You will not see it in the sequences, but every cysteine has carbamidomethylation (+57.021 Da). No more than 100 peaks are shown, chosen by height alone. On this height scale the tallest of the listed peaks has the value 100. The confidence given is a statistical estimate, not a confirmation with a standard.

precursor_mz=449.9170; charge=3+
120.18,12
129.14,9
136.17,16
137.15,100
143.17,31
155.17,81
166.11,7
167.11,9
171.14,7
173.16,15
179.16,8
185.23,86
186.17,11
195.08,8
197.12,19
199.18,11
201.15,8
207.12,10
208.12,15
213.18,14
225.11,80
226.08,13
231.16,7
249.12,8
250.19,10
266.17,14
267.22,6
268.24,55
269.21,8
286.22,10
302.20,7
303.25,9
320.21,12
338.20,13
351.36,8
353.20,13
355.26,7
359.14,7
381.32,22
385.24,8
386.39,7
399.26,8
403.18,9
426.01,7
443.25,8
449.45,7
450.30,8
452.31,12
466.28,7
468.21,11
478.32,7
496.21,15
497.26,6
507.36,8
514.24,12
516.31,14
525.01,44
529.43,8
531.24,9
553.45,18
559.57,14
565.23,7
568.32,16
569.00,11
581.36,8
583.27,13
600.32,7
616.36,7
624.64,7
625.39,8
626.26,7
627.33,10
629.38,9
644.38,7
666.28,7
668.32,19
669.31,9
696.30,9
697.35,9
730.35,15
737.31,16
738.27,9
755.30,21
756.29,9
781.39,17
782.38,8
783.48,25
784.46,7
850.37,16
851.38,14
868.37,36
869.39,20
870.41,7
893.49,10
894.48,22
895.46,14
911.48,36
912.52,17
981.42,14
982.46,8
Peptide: VLSHQDDTALLK(+8) 0.99
Modified residues: a heavy SILAC label on K12
Molecular formula: C52[13C]6H98N14[15N]2O20
Calculated mass: 1346.7285 Da
Explained intensity: 36%
Bond coverage: 9 of 11
Organism: Homo sapiens
Observed mass: 1346.729 Da
Fragment annotation:
* 137.15 = y1-H2O
* 155.17 = y1
* 185.23 = a2
* 213.18 = b2
* 250.19 = y2-H2O
* 268.24 = y2
* 381.32 = y3
* 452.31 = y4
* 525.01 = y9 2+
* 553.45 = y5
* 565.23 = b5
* 568.32 = y10 2+
* 783.48 = y7
* 784.46 = y7 isotope
* 911.48 = y8
* 912.52 = y8 isotope

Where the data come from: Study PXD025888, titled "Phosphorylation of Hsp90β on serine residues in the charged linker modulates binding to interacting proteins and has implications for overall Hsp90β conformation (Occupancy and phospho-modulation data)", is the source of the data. The sample derives from Homo sapiens. Spectrometer: Orbitrap Fusion. MS2 resolution: low (0.5 m/z tolerance).